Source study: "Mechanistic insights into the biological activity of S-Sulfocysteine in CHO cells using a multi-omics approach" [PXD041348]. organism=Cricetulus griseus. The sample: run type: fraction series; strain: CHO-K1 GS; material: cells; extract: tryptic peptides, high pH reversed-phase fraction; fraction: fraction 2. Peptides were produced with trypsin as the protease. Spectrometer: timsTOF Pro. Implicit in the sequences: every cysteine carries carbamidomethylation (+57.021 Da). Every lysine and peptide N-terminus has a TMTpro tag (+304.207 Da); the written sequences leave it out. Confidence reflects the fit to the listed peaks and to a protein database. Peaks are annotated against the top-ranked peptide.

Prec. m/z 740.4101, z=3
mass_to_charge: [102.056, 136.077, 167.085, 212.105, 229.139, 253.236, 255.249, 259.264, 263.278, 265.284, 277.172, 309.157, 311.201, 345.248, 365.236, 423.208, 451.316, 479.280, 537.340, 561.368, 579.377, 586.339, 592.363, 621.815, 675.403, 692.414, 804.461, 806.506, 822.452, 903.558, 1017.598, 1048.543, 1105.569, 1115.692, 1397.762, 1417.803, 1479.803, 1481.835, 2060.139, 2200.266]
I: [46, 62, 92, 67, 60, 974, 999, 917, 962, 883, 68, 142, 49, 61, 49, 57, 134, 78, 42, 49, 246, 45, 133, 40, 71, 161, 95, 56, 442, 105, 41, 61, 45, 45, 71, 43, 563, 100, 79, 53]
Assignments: 451.316 y1 | 579.377 y2 | 806.506 y4 | 903.558 y5 | 1017.598 y7 | 586.339 y9++ | 1397.762 y11 | 479.280 b2 | 592.363 b3 | 822.452 b5 | 1048.543 b7 | 1105.569 b8 | 561.368 y2-H2O | 675.403 b4-H2O | 102.056 immonium E
Top hit: SSITEPEGPGGPNIQK, almost certain, 99%
Calculated monoisotopic mass: 2218.2091 Da
Error: -0.3 ppm
Intensity explained: 20%
Backbone bonds with an ion: 10 of 15
Precursor neutral mass: 2218.208 Da